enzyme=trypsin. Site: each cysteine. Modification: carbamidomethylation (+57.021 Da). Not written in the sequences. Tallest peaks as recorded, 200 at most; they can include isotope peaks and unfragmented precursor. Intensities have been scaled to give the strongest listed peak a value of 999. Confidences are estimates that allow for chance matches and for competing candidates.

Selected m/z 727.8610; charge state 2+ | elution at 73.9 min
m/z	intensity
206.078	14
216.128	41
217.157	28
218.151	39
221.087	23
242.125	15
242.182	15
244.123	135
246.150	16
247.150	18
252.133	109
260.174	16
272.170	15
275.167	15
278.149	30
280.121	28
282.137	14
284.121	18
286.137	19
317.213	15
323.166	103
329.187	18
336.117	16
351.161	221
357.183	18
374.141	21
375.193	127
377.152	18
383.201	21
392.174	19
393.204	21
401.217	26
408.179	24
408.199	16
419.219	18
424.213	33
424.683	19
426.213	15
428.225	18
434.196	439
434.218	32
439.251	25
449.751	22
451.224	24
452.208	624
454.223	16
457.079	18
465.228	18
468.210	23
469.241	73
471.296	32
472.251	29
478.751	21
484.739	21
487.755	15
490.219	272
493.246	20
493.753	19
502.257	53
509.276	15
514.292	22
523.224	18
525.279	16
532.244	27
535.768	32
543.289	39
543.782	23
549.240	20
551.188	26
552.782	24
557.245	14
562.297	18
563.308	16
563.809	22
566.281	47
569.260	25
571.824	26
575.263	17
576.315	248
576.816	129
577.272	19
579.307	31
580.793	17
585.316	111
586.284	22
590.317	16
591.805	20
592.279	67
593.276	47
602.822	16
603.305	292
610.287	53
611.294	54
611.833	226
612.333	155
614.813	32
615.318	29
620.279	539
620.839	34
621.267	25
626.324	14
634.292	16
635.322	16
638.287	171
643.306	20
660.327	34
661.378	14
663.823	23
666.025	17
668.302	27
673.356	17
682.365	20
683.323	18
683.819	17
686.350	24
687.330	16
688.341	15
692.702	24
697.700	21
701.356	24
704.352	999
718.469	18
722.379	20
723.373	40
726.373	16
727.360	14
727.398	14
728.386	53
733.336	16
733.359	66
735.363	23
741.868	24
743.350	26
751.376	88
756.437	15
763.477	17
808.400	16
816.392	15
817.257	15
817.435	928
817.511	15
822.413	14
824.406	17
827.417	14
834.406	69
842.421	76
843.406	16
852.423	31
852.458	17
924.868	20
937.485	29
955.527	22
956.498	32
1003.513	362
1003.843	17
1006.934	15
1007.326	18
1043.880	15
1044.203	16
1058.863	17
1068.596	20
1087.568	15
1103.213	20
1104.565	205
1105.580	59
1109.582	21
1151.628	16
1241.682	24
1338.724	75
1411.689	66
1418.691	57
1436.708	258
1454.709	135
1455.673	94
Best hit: (pyro)-QPAATWLTLDEAR
ID confidence: 0.99
Other contenders: none found
Backbone bonds with an ion: 9 of 12; Precursor neutral mass: 1453.707 Da; Residues the ladder does not order: Q1-A3, A12-R13
Identified fragments: 246.15 y2; 252.13 a3; 280.12 b3; 323.17 a4; 351.16 b4; 357.18 y3-H2O; 375.19 y3; 401.22 internal-TWL; 424.21 a5; 434.20 b5-H2O; 452.21 b5; 472.25 internal-ATWL; 490.22 y4; 493.25 y8-H2O^2+; 502.26 y8^2+; 543.78 y9-H2O^2+; 552.78 y9^2+; 579.31 y10-H2O^2+; 586.28 y5-NH3; 603.31 y5; 614.81 y11-H2O^2+; 615.32 y11-H2O^2+ iso1; 620.28 b6-H2O; 621.27 b6-NH3; 638.29 b6; 663.82 y12-NH3^2+; 686.35 y6-H2O; 687.33 y6-NH3; 704.35 y6; 723.37 a7; 733.36 b7-H2O; 751.38 b7; 817.44 y7; 834.41 b8-H2O; 852.42 b8; 1003.51 y8; 1104.57 y9; 1454.71 precursor